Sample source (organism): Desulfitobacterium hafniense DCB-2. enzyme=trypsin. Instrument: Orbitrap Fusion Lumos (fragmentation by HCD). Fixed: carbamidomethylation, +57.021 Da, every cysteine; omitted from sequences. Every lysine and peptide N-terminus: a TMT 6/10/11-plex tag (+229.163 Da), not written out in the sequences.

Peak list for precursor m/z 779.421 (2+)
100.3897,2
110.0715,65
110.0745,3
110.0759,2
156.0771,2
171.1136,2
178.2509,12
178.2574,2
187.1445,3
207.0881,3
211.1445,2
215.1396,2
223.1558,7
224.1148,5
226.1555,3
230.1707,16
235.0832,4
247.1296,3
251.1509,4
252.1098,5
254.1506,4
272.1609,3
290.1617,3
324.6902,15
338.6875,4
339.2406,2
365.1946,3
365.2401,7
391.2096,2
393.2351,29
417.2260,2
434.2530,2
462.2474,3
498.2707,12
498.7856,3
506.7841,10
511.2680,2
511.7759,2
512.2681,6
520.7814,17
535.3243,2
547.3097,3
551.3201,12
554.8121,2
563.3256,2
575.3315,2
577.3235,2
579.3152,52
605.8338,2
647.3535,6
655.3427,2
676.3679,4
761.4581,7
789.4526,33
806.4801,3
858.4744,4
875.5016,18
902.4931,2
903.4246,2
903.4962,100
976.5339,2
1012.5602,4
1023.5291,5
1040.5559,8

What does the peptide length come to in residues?
Its length is 11 residues.

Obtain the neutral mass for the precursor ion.
The calculation (m/z − 1.00728) × 2 returns 1556.827 Da.

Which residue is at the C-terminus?
D, that is, aspartate.

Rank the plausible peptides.
YWPLNHIGTID (99%)

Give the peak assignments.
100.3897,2 [?]
110.0715,65 [H immonium]
110.0745,3 [?]
110.0759,2 [?]
156.0771,2 [?]
171.1136,2 [IG internal]
178.2509,12 [?]
178.2574,2 [?]
187.1445,3 [TI-28 internal]
207.0881,3 [?]
211.1445,2 [PL internal]
215.1396,2 [TI internal]
223.1558,7 [HI-28 internal]
224.1148,5 [NH-28 internal]
226.1555,3 [?]
230.1707,16 [whole tag]
235.0832,4 [?]
247.1296,3 [y2]
251.1509,4 [HI internal]
252.1098,5 [NH internal]
254.1506,4 [IGT-18 internal]
272.1609,3 [IGT internal]
290.1617,3 [?]
324.6902,15 [?]
338.6875,4 [?]
339.2406,2 [?]
365.1946,3 [LNH internal]
365.2401,7 [a1]
391.2096,2 [?]
393.2351,29 [b1]
417.2260,2 [?]
434.2530,2 [?]
462.2474,3 [PLNH internal]
498.2707,12 [?]
498.7856,3 [?]
506.7841,10 [?]
511.2680,2 [WPLN internal]
511.7759,2 [b6-18(2+)]
512.2681,6 [b6-17(2+)]
520.7814,17 [b6(2+)]
535.3243,2 [?]
547.3097,3 [?]
551.3201,12 [a2]
554.8121,2 [?]
563.3256,2 [?]
575.3315,2 [PLNHI internal]
577.3235,2 [b7(2+)]
579.3152,52 [b2]
605.8338,2 [b8(2+)]
647.3535,6 [b9-18(2+)]
655.3427,2 [y6]
676.3679,4 [b3]
761.4581,7 [a4]
789.4526,33 [b4]
806.4801,3 [?]
858.4744,4 [?]
875.5016,18 [a5]
902.4931,2 [?]
903.4246,2 [?]
903.4962,100 [b5]
976.5339,2 [?]
1012.5602,4 [a6]
1023.5291,5 [b6-17]
1040.5559,8 [b6]

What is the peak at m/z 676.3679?
Peak m/z 676.3679 -> b3: the first 3 residues (YWP), charge 1+.

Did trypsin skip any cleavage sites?
No.

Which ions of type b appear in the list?
b1, b2, b3, b4, b5, b6, b7 and b8.

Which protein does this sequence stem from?
Signal peptidase I (Dhaf_2722, B8FWD6), residues 179 to 189.